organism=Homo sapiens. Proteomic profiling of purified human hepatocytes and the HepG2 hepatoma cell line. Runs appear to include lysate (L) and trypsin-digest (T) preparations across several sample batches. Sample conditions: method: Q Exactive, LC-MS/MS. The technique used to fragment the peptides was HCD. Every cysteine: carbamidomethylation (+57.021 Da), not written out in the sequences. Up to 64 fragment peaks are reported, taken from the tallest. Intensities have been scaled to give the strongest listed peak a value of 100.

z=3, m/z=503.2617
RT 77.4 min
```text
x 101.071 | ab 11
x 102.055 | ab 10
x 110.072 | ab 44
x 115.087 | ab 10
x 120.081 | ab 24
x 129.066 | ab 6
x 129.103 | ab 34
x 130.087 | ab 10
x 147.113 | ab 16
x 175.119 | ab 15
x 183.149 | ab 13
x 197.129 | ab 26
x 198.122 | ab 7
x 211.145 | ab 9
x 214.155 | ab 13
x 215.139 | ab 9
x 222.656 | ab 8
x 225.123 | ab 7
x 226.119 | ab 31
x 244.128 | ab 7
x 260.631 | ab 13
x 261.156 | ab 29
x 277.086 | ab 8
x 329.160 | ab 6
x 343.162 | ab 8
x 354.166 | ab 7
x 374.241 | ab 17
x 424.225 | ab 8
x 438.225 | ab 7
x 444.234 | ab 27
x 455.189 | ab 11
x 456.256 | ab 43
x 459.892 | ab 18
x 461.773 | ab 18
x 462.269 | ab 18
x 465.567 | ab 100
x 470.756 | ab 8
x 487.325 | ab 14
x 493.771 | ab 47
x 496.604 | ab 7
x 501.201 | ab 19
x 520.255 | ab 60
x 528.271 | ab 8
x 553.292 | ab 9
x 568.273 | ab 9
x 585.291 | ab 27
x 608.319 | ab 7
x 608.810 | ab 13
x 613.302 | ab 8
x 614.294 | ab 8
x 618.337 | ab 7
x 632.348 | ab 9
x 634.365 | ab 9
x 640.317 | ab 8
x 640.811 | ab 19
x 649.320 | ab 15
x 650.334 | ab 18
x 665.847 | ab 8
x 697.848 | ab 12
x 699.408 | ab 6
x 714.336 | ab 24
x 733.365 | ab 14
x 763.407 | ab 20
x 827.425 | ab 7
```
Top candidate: LPQNDLLGHPM(+15.99)TR [99%]
Chemical formula: C64H106N20O20S; Monoisotopic mass: 1506.7613 Da; Explained intensity: 47%; Measured neutral mass: 1506.763 Da; Residues the ladder does not order: P10-T12
Labelled peaks: immonium Q = 101.071 | immonium H = 110.072 | y_1 = 175.119 | a_2 = 183.149 | b_2 = 211.145 | y_4 2+ = 260.631 | y_5 2+ = 329.160 | internal NDL = 343.162 | internal PQND = 455.189 | y_4-CH4SO = 456.256 | y_12 3+ = 465.567 | y_8 2+ = 470.756 | y_4 = 520.255 | y_9 2+ = 528.271 | y_10-CH4SO 2+ = 553.292 | b_5 = 568.273 | y_10 2+ = 585.291 | y_11-H2O 2+ = 640.317 | y_11-NH3 2+ = 640.811 | y_11 2+ = 649.320 | y_6-CH4SO = 650.334 | y_12-CH4SO 2+ = 665.847 | y_12 2+ = 697.848 | y_6 = 714.336 | y_7 = 827.425